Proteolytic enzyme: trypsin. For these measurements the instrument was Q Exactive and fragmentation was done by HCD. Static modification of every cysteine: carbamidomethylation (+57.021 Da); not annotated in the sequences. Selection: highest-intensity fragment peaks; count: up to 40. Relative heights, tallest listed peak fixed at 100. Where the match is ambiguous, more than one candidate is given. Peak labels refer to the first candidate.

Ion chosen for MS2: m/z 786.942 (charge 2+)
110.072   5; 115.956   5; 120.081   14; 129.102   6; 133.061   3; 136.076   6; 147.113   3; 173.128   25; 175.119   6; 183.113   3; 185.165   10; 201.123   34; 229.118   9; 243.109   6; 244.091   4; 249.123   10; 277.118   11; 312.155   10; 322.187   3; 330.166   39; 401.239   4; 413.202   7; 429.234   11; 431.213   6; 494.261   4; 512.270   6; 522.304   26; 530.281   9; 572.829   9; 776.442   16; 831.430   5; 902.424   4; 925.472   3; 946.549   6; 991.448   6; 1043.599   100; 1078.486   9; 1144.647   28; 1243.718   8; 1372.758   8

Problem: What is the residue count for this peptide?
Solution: Number of residues: 15.

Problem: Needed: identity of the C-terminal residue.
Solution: R = arginine.

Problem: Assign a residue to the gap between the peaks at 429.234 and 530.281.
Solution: The residue matching the gap of 101.047 is threonine (T), residue mass 101.048.

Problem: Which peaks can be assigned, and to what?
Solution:
120.081 → imm. F
173.128 → a2
175.119 → y1
183.113 → b2-H2O
201.123 → b2
229.118 → internal VE
312.155 → b3-H2O
322.187 → y2
330.166 → b3
401.239 → a4
429.234 → b4
512.270 → b5-H2O
522.304 → y10++
530.281 → b5
572.829 → y11++
776.442 → y7
946.549 → y9
1043.599 → y10
1144.647 → y11
1243.718 → y12
1372.758 → y13

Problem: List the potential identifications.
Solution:
- TVEVTPGIGQVAVFR | 99%

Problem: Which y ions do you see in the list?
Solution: y1, y2, y7, y9, y10, y11, y12 and y13.

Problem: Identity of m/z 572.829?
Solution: The peak at m/z 572.829 is assigned to y11++, which represents the last 11 residues (TPGIGQVAVFR), charge 2+.

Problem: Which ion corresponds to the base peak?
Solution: m/z 1043.599 is assigned as y10, that is, the last 10 residues (PGIGQVAVFR), charge 1+.

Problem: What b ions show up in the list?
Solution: b2, b3, b4 and b5.